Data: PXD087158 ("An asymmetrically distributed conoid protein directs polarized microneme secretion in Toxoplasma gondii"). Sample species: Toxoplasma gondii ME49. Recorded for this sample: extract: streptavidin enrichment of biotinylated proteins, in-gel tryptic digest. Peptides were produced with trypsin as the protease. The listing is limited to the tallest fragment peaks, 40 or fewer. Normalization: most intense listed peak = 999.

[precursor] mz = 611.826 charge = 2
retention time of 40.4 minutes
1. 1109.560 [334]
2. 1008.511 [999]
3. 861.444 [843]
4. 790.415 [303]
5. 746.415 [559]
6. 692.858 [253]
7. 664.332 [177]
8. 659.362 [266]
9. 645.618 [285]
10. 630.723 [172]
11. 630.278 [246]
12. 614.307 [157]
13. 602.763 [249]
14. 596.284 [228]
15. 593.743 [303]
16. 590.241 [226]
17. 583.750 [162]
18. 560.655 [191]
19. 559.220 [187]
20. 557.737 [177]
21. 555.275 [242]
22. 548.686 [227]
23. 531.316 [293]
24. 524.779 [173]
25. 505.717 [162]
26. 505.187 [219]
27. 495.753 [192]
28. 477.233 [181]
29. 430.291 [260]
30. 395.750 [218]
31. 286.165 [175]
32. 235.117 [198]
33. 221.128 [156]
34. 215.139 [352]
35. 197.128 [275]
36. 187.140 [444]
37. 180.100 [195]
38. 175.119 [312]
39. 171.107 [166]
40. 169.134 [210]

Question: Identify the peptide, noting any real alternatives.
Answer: LTFDSQTAALR
Confidence: 0.99
Alternative assignments: none

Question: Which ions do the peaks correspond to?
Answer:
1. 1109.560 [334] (y(10))
2. 1008.511 [999] (y(9))
3. 861.444 [843] (y(8))
4. 790.415 [303] (n/a)
5. 746.415 [559] (y(7))
6. 692.858 [253] (n/a)
7. 664.332 [177] (n/a)
8. 659.362 [266] (n/a)
9. 645.618 [285] (n/a)
10. 630.723 [172] (n/a)
11. 630.278 [246] (n/a)
12. 614.307 [157] (n/a)
13. 602.763 [249] (n/a)
14. 596.284 [228] (n/a)
15. 593.743 [303] (n/a)
16. 590.241 [226] (n/a)
17. 583.750 [162] (n/a)
18. 560.655 [191] (n/a)
19. 559.220 [187] (n/a)
20. 557.737 [177] (n/a)
21. 555.275 [242] (n/a)
22. 548.686 [227] (n/a)
23. 531.316 [293] (n/a)
24. 524.779 [173] (n/a)
25. 505.717 [162] (n/a)
26. 505.187 [219] (n/a)
27. 495.753 [192] (y(9)-H2O++)
28. 477.233 [181] (b(4))
29. 430.291 [260] (n/a)
30. 395.750 [218] (n/a)
31. 286.165 [175] (n/a)
32. 235.117 [198] (n/a)
33. 221.128 [156] (n/a)
34. 215.139 [352] (b(2))
35. 197.128 [275] (b(2)-H2O)
36. 187.140 [444] (n/a)
37. 180.100 [195] (n/a)
38. 175.119 [312] (y(1))
39. 171.107 [166] (n/a)
40. 169.134 [210] (n/a)

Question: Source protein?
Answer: G-patch domain-containing protein (TGME49_233080, A0A125YSI1), residues 919 to 929.

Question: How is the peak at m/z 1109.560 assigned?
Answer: That's y(10) at m/z 1109.560, in other words the last 10 residues (TFDSQTAALR), charge 1+.